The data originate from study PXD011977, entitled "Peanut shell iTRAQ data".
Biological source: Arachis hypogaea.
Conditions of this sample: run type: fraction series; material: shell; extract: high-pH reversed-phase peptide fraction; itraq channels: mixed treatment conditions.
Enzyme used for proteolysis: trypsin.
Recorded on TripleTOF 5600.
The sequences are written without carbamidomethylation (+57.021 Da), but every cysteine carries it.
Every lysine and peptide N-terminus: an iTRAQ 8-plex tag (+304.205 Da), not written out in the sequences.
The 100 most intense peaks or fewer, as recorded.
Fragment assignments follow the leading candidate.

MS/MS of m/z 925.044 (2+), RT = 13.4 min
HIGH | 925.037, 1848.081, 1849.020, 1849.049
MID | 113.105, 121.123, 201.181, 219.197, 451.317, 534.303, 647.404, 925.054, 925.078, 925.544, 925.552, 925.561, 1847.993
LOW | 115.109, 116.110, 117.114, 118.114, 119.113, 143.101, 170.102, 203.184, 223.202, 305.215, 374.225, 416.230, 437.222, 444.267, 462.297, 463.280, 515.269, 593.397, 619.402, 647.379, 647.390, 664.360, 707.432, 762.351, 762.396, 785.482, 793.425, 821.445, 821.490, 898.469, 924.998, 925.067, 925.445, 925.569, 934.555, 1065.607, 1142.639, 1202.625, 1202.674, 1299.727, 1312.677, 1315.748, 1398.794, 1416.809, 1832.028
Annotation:
reporter ion 113.105
reporter ion 115.109
reporter ion 116.110
reporter ion 117.114
reporter ion 118.114
reporter ion 119.113
intact tag 305.215
y1 451.317
b2 463.280
b7^2+ 515.269
y3 593.397
b4 647.404
b10^2+ 664.360
y4 707.432
precursor^2+ 925.037
y6 934.555
y7 1065.607
b8 1142.639
y8 1202.674
y9 1315.748
precursor 1849.049
Leading candidate: SAALHMNINAAK
Match confidence: 0.99
Molecular formula: C66[13C]14H137N23[15N]2O22S; Calculated mass: 1848.0501 Da; Backbone bonds with an ion: 10 of 11; Species: Arachis hypogaea; Observed mass: 1848.073 Da